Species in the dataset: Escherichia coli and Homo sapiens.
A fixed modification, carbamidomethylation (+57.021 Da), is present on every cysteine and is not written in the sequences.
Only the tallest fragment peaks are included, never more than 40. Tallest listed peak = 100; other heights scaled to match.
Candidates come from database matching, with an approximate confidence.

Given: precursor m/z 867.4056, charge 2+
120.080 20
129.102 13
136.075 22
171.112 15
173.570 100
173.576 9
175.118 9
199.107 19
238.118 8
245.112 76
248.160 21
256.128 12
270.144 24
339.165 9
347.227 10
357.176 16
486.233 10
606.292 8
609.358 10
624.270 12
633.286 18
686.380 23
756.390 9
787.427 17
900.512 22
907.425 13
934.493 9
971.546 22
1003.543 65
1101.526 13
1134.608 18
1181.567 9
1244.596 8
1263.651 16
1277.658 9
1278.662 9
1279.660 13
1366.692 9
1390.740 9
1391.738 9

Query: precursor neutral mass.
Using (m/z − 1.00728) × 2, the mass is 1732.797 Da.

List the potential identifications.
TPASFEPS[Phospho]IDYVVTK
Posterior probability: 0.99

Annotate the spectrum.
immonium F 120.080
y_1-H2O+ 129.102
immonium Y 136.075
a_2+ 171.112
b_2+ 199.107
int. PAS-H2O 238.118
y_2+ 248.160
int. PAS 256.128
b_3+ 270.144
b_4-H2O+ 339.165
y_3+ 347.227
b_4+ 357.176
b_5-H2O+ 486.233
y_5+ 609.358
b_6+ 633.286
y_9-H3PO4+ 1003.543
y_9+ 1101.526
y_11-H3PO4+ 1279.660
y_12-H3PO4+ 1366.692